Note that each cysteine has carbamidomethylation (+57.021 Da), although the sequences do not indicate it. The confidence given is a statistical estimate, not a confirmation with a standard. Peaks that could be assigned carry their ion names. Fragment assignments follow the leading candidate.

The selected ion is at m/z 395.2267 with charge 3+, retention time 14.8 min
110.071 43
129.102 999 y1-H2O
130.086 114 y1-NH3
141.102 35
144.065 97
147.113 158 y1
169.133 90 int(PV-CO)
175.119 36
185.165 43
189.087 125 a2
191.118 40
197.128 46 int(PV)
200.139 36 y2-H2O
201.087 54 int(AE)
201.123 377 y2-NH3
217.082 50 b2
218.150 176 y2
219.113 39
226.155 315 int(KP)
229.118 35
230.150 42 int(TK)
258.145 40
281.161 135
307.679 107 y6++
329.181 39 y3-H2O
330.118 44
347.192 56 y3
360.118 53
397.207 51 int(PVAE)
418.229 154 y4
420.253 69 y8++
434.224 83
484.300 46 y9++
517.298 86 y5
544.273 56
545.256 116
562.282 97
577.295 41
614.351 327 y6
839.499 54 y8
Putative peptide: DTKPKPVAEAK
ID confidence: 99%
Close rivals: nothing close
Modified residues: none
Molecular formula: C52H90N14O17
Precursor error: -2.2 ppm
Matched intensity: 78%
Cleavages seen: 8 of 10
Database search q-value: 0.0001
Source protein: Microtubule-associated protein 4 (MAP4, P36225)
Position in protein: 717-727
Taxon: Bos taurus
Order not shown by the fragments: D1-T2, P4-K5

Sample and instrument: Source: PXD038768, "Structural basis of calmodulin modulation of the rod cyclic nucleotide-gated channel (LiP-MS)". Derived from Bos taurus. Sample conditions: material: rod outer segment membranes. Digestion was done with trypsin. Fragmentation by HCD; spectra measured on Orbitrap Exploris 480.